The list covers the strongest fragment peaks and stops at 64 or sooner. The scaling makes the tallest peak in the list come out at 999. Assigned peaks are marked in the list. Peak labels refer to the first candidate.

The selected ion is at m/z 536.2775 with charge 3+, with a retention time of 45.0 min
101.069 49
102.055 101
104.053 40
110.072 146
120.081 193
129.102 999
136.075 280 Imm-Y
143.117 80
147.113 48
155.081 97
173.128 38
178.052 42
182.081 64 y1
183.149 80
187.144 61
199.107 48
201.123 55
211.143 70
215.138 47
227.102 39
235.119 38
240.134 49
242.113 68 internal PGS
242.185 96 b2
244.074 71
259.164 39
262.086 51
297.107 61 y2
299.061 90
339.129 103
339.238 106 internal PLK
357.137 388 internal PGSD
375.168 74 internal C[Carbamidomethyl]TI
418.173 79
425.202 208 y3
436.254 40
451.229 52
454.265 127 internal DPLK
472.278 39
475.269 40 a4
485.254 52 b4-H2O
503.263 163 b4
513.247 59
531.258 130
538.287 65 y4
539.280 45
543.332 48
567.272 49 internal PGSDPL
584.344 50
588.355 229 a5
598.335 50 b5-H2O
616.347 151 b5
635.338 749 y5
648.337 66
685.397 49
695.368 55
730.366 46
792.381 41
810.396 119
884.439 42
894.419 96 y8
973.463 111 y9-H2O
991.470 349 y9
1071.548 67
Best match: IKC[Carbamidomethyl]TIPGSDPLKDY
Match confidence: 99%
Modifications: carbamidomethylation on C3
Molecular formula: C71H115N17O23S
Precursor mass error: +2.1 ppm
Protein: Phospholipase A2 (Pla2g1b, Q9Z0Y2)
Position in protein: 31-44
Measured neutral mass: 1605.811 Da
Order not fixed by the main ion series: I1-K2, C3-T4, G7-D9

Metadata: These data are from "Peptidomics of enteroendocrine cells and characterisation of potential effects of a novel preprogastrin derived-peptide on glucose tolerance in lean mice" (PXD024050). Species: Mus musculus. Note that the peptides were measured with no protease digestion. Data were collected on Q Exactive.